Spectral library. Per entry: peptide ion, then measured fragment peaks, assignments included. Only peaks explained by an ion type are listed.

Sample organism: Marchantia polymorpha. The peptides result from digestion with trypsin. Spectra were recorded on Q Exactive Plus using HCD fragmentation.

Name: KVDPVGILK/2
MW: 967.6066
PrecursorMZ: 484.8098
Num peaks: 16
101.107 8 a1
129.102 100 y1-H2O
130.086 18 y1-NH3
147.112 28 y1
260.196 13 y2
326.171 6 b3-NH3
343.197 10 b3
367.235 6 int PVGI
369.179 6 int DPVG
430.301 8 y4
476.297 14 precursor-NH3²⁺
596.343 6 b6
626.421 43 y6
709.423 9 b7
741.447 28 y7
840.517 17 y8
Probability correct: 99%

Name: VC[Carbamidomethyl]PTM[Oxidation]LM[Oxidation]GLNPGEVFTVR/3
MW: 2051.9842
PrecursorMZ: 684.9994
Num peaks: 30
120.081 11 immonium F
143.117 19 int GL-CO
155.081 18 int PG
171.112 9 int GL
173.128 10 int TV-CO
175.118 12 y1
183.112 6 int TV-H2O
201.123 18 int TV
212.102 9 int NP
232.110 15 a2
260.105 41 b2
284.123 16 int PGE
318.146 7 int LM[Oxidation]G
346.142 9 int PTM[Oxidation]
375.234 10 y3
383.189 6 int PGEV
452.746 47 y8²⁺
459.225 8 int PTM[Oxidation]L
522.302 24 y4
605.240 6 b5
606.259 7 int PTM[Oxidation]LM[Oxidation]
621.370 22 y5
663.280 8 int PTM[Oxidation]LM[Oxidation]G
718.319 9 b6
750.412 18 y6
807.433 29 y7
904.486 100 y8
922.378 15 b8
1018.529 32 y9
1188.637 7 y11
Probability correct: 99%